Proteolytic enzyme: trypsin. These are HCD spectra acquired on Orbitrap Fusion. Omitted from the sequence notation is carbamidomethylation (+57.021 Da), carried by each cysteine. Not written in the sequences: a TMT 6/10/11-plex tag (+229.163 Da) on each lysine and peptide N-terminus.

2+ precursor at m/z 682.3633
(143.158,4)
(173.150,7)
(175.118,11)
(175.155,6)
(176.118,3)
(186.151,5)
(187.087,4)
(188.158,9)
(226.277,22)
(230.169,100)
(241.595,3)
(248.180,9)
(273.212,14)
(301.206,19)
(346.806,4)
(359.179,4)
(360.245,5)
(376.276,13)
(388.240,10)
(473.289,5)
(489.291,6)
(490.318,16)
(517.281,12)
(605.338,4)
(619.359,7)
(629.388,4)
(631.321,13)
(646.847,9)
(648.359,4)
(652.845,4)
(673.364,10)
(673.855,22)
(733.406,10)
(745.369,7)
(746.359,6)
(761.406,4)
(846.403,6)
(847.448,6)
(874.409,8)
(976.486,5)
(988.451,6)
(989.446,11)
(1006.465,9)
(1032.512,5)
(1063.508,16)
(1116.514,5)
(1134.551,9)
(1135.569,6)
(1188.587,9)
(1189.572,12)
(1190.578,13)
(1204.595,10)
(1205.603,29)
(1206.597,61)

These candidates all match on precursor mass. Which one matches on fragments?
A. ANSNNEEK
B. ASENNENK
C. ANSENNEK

The answer is ASENNENK, option B. Matched ions (b and y): 4 for A, 14 for B and 8 for C.

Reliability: 0.99
Fragment matches: 230.17 tag ion | 273.21 a1 | 301.21 b1 | 360.25 a2 | 376.28 y1 | 388.24 b2 | 473.29 y2-NH3 | 489.29 a3 | 490.32 y2 | 517.28 b3 | 619.36 y3 | 631.32 b4 | 673.36 parent-H2O²⁺ | 673.86 parent-NH3²⁺ | 733.41 y4 | 745.37 b5 | 847.45 y5 | 874.41 b6 | 976.49 y6 | 988.45 b7 | 1063.51 y7